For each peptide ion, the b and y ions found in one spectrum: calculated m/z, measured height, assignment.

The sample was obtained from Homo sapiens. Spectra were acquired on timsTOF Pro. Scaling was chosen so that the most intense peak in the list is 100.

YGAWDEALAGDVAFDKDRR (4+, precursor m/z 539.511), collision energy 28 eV
1) 331.220 58 [y2]
2) 418.722 67 [y6++]
3) 454.241 100 [y7++]
4) 478.208 36 [b4]
5) 503.775 62 [y8++]
6) 561.289 65 [y9++]
7) 574.342 12 [y4]
8) 589.799 61 [y10++]
9) 593.235 30 [b5]
10) 625.318 57 [y11++]
11) 681.860 63 [y12++]
12) 689.369 34 [y5]
13) 717.378 49 [y13++]
14) 722.278 30 [b6]
15) 781.900 44 [y14++]
16) 793.315 25 [b7]
17) 836.437 18 [y6]
18) 839.413 52 [y15++]
19) 906.399 23 [b8]
20) 932.453 42 [y16++]

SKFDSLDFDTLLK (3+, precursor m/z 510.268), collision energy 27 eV
1) 474.329 73 [y4]
2) 478.230 38 [b4]
3) 526.287 52 [y9++]
4) 565.262 51 [b5]
5) 589.356 89 [y5]
6) 657.335 100 [y11++]
7) 678.346 46 [b6]
8) 736.424 90 [y6]
9) 793.373 23 [b7]
10) 851.451 55 [y7]

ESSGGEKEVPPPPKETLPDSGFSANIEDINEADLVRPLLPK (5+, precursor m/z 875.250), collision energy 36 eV
1) 500.733 69 [b10++]
2) 549.259 59 [b11++]
3) 682.898 96 [y12++]
4) 739.440 100 [y13++]
5) 796.954 85 [y14++]
6) 825.404 42 [b16++]
7) 881.947 59 [b17++]
8) 903.405 67 [b9]
9) 1000.458 38 [b10]
10) 1050.667 48 [y9]
11) 1060.013 97 [b21++]
12) 1194.564 67 [b12]